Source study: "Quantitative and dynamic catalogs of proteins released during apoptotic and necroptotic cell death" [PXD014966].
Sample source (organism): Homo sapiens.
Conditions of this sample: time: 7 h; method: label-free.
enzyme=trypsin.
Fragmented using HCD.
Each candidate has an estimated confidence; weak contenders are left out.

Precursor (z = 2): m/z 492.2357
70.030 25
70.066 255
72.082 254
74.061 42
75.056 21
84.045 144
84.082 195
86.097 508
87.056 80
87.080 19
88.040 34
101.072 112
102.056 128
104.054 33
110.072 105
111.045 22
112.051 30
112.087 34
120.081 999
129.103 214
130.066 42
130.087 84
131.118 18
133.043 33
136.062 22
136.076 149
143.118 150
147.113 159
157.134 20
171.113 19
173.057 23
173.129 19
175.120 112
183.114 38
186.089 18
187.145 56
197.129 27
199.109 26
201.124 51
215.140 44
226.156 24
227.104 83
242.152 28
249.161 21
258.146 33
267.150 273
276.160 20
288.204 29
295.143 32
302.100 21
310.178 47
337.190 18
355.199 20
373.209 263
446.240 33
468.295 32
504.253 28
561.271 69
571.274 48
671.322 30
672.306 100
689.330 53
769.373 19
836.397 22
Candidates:
#1 FFQGMPEK (prob. 99%)
PTMs: none | Calculated mass: 982.4582 Da | Matched intensity: 59% | Bonds covered: 7 of 7 | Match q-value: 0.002 | Protein's organism: Homo sapiens | Observed mass: 982.457 Da
What each peak is: y1 (147.113), y2 (276.160), y3 (373.209), y4 (504.253), y5 (561.271), y6 (689.330), y7 (836.397), b2 (295.143), y1-H2O (129.103), y1-NH3 (130.087), y2-H2O (258.146), y3-H2O (355.199), y6-H2O (671.322), y6-NH3 (672.306), a2 (267.150), internal QG (186.089), internal PE-CO (199.109), internal PE (227.104), imm. P (70.066), imm. E-H2O (84.045), imm. K-NH3 (84.082), imm. Q (101.072), imm. E (102.056), imm. M (104.054), imm. F (120.081)